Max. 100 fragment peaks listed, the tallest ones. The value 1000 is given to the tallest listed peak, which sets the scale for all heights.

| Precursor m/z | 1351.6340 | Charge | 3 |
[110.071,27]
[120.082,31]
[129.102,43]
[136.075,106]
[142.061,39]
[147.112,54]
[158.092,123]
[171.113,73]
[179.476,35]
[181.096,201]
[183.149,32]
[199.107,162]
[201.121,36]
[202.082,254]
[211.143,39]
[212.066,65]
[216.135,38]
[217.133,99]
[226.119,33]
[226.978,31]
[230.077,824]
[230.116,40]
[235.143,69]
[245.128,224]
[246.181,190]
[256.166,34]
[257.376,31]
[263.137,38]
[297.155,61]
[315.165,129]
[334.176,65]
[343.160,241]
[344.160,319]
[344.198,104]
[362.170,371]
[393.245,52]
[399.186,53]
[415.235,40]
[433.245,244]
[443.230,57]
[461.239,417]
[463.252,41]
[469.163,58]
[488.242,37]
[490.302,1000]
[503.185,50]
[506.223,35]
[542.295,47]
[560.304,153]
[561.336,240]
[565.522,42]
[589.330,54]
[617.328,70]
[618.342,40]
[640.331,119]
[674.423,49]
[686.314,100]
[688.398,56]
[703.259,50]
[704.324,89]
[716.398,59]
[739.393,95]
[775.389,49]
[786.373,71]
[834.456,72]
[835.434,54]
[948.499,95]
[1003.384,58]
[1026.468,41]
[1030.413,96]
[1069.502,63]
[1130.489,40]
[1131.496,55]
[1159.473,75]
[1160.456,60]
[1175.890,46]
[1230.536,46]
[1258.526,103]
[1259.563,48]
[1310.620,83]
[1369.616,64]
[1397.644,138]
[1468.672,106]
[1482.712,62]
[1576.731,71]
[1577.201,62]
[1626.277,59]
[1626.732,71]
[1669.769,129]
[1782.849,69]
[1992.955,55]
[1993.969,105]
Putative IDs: {"[+57.0215]-GDIPTYVVGVNADAYSHDEPIISNASC[+57.0215]TTNC[+57.0215]LAPFVK": "very low"}
Annotation:
110.071 immonium H
120.082 immonium F
129.102 y1-H2O
136.075 immonium Y
147.112 y1
171.113 internal PT-CO
181.096 internal PT-H2O
183.149 internal IP-CO
199.107 internal PT
201.121 internal IS
202.082 a2
211.143 internal IP
212.066 b2-H2O
217.133 internal PF-CO
230.077 b2
235.143 internal YV-CO
245.128 internal PF
246.181 y2
256.166 internal VVG
263.137 internal YV
315.165 a3
343.160 b3
344.160 internal PTY-H2O
344.198 internal PFV
362.170 internal PTY
393.245 y3
415.235 internal APFV
461.239 internal PTYV
463.252 internal TYVV
469.163 internal SHDE
490.302 y4
503.185 internal YSHD
560.304 internal PTYVV
561.336 y5
617.328 internal PTYVVG
674.423 y6
686.314 b6-H2O
704.324 b6
834.456 y7
948.499 y8
1310.620 y11
1397.644 y12
1468.672 y13
1669.769 y15
1782.849 y16
1992.955 y18
1993.969 y18 M+1

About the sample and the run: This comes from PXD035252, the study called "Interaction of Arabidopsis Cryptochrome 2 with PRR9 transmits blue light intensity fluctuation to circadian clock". Taxon: Arabidopsis thaliana. Sample conditions: genotype: PRR9:PRR9-GFP transgenic; material: seedlings; treatment: blue light 40 µmol m-2 s-1; time: 5 h blue light from ZT0 (ZT5); medium: MS medium with 3% sucrose; extract: GFP-Trap immunoprecipitation of PRR9-GFP, on-bead trypsin digest. The enzyme used for digestion was trypsin. Instrument used: Orbitrap Fusion Lumos. Fragmentation used: HCD.